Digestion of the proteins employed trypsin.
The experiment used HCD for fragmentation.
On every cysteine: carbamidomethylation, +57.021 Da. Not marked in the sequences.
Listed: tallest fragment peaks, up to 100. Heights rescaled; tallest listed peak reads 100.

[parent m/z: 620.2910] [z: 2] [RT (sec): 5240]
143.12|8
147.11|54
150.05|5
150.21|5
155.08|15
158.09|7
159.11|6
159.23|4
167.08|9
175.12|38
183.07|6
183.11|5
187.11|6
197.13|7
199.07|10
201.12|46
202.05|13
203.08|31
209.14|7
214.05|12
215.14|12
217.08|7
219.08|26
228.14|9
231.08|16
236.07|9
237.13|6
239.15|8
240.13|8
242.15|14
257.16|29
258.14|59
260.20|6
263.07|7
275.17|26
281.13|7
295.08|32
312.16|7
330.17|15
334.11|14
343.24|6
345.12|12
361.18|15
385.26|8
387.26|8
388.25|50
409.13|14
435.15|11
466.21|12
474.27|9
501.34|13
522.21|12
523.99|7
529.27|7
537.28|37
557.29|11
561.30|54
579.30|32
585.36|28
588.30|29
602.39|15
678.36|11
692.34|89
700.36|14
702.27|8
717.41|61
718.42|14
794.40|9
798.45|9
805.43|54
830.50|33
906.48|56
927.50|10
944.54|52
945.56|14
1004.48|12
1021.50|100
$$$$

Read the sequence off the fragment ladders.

Converting the precursor at m/z 620.2910 (2+) to neutral mass gives 1238.567 Da.

y ions: C-terminus first, starting mass water plus a proton (19.018):
y1 175.12: +156.10 = R
y? 361.18: +186.06 = a gap, perhaps W, or A + D, or E + G
y? 474.27: +113.09 = L/I
y? 561.30: +87.03 = S
y? 692.34: +131.04 = M
y? 805.43: +113.09 = L/I
y? 906.48: +101.05 = T
y? 1021.50: +115.02 = D
How far from the last y ion to MH+? 218.07 = a gap, perhaps A + M(+15.99), or M + S

b-ion ladder, read starting at the N-terminus, from a single proton (1.007):
b2 219.08: +218.07 = a gap, perhaps A + M(+15.99), or M + S
b3 334.11: +115.03 = D
b4 435.15: +101.04 = T

These singly charged ions give only part of the sequence: [gap 218.07]DTLMSL[gap 186.06]R. L = Leu or Ile.

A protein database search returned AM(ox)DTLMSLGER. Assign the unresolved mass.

- AM(ox): calculated 218.073, observed 218.07
- GE: calculated 186.064, observed 186.06
Total: 1238.564 Da calculated, 1238.567 Da from the precursor.

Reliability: 0.99
Assignments: 175.12 = y1 +R; 361.18 = y3 +GE; 474.27 = y4 +L; 561.30 = y5 +S; 692.34 = y6 +M; 805.43 = y7 +L; 906.48 = y8 +T; 1021.50 = y9 +D; 219.08 = b2 +AM(ox); 334.11 = b3 +D; 435.15 = b4 +T; 158.09 = y1-NH3; 1004.48 = y9-NH3; 155.08 = b2-CH4SO; 240.13 = SLG-H2O internal; 258.14 = SLG internal; 312.16 = DTL-H2O internal; 330.17 = DTL internal